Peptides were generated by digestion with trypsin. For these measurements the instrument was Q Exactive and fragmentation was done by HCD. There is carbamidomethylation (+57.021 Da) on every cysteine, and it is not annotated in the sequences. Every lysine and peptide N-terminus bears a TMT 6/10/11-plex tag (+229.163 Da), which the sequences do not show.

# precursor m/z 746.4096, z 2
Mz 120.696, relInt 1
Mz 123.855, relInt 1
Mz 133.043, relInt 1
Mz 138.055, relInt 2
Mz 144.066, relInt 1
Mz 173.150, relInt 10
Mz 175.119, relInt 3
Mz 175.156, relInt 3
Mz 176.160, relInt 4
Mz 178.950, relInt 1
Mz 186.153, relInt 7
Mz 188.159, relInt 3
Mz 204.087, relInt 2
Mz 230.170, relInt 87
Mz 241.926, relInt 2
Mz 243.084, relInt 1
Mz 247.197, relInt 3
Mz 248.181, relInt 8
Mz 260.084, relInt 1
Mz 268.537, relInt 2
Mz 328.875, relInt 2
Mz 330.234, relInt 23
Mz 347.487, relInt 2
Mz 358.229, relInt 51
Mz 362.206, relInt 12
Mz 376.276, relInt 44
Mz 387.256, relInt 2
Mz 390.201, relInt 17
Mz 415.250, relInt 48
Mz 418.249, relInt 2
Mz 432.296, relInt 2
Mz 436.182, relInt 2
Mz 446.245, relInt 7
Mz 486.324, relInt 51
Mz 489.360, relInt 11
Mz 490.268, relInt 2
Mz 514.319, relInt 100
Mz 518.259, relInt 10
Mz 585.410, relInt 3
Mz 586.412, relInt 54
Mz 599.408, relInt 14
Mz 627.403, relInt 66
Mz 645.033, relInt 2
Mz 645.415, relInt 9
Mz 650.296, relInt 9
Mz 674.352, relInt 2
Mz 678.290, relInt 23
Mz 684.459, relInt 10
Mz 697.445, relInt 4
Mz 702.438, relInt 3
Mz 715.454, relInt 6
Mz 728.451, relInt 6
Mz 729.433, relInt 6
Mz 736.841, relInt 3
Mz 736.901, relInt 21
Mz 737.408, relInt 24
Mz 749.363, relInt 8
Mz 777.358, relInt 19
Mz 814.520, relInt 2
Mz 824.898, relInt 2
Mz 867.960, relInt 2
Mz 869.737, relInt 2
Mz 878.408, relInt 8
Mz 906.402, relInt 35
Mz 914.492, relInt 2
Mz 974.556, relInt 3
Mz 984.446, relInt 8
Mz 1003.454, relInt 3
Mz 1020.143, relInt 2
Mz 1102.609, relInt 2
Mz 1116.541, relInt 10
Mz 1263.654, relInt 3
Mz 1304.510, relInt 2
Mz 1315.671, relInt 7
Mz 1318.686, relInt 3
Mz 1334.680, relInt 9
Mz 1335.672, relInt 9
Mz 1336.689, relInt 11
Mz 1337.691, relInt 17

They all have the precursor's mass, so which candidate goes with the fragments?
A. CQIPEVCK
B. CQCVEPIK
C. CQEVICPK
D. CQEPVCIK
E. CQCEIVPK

B - CQCVEPIK. Match counts for b and y ions: 6 for A, 15 for B, 6 for C, 8 for D and 8 for E.

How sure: 99%
Annotation: 376.276 = y1, 489.360 = y2, 586.412 = y3, 715.454 = y4, 358.229 = y4(2+), 814.520 = y5, 974.556 = y6, 1102.609 = y7, 390.201 = b1, 518.259 = b2, 678.290 = b3, 777.358 = b4, 906.402 = b5, 1003.454 = b6, 1116.541 = b7, 697.445 = y4-H2O, 362.206 = a1, 490.268 = a2, 650.296 = a3, 749.363 = a4, 878.408 = a5, 737.408 = precursor-H2O(2+), 133.043 = Imm-C(cam), 230.170 = tag ion